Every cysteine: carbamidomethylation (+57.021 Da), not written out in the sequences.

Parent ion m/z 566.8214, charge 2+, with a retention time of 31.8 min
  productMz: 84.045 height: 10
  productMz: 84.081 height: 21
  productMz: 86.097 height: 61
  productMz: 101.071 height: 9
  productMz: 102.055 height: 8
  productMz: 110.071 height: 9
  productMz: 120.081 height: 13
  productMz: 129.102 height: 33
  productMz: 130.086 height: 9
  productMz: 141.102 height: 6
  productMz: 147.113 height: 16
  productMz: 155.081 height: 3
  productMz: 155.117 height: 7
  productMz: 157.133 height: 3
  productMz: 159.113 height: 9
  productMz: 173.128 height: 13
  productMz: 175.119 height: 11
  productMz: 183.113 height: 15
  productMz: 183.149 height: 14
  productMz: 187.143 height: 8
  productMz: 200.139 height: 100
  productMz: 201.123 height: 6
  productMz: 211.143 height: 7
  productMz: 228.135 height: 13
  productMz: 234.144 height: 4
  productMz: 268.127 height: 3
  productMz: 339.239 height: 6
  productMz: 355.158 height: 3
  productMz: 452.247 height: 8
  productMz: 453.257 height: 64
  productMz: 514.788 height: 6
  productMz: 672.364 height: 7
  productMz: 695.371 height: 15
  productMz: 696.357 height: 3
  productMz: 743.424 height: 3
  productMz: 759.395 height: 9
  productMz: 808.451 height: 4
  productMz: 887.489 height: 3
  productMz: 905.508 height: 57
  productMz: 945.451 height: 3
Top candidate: NIPLKDFASK 0.99
Error: -0.5 ppm
Explained intensity: 74%
Backbone bonds with an ion: 6 of 9
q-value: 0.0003
From protein: Uncharacterized protein (TGGT1_221470, S7UKF9)
Residues: 93-102
Precursor neutral mass: 1131.628 Da
Residues whose order the peaks leave open: N1-I2, K5-D6, F7-A8
Fragment assignments:
  productMz: 84.045 height: 10 ion: none
  productMz: 84.081 height: 21 ion: imm K-NH3
  productMz: 86.097 height: 61 ion: imm L/I
  productMz: 101.071 height: 9 ion: none
  productMz: 102.055 height: 8 ion: none
  productMz: 110.071 height: 9 ion: none
  productMz: 120.081 height: 13 ion: imm F
  productMz: 129.102 height: 33 ion: y_1-H2O
  productMz: 130.086 height: 9 ion: y_1-NH3
  productMz: 141.102 height: 6 ion: none
  productMz: 147.113 height: 16 ion: y_1
  productMz: 155.081 height: 3 ion: none
  productMz: 155.117 height: 7 ion: none
  productMz: 157.133 height: 3 ion: none
  productMz: 159.113 height: 9 ion: none
  productMz: 173.128 height: 13 ion: none
  productMz: 175.119 height: 11 ion: none
  productMz: 183.113 height: 15 ion: none
  productMz: 183.149 height: 14 ion: int(IP-CO)
  productMz: 187.143 height: 8 ion: none
  productMz: 200.139 height: 100 ion: a_2
  productMz: 201.123 height: 6 ion: none
  productMz: 211.143 height: 7 ion: int(IP)
  productMz: 228.135 height: 13 ion: b_2
  productMz: 234.144 height: 4 ion: y_2
  productMz: 268.127 height: 3 ion: none
  productMz: 339.239 height: 6 ion: int(PLK)
  productMz: 355.158 height: 3 ion: none
  productMz: 452.247 height: 8 ion: y_4
  productMz: 453.257 height: 64 ion: y_8^2+
  productMz: 514.788 height: 6 ion: none
  productMz: 672.364 height: 7 ion: none
  productMz: 695.371 height: 15 ion: y_6
  productMz: 696.357 height: 3 ion: none
  productMz: 743.424 height: 3 ion: none
  productMz: 759.395 height: 9 ion: none
  productMz: 808.451 height: 4 ion: y_7
  productMz: 887.489 height: 3 ion: y_8-H2O
  productMz: 905.508 height: 57 ion: y_8
  productMz: 945.451 height: 3 ion: none

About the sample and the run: Sample origin: Toxoplasma gondii GT1. Cleaved with trypsin. The instrument was Q Exactive Plus.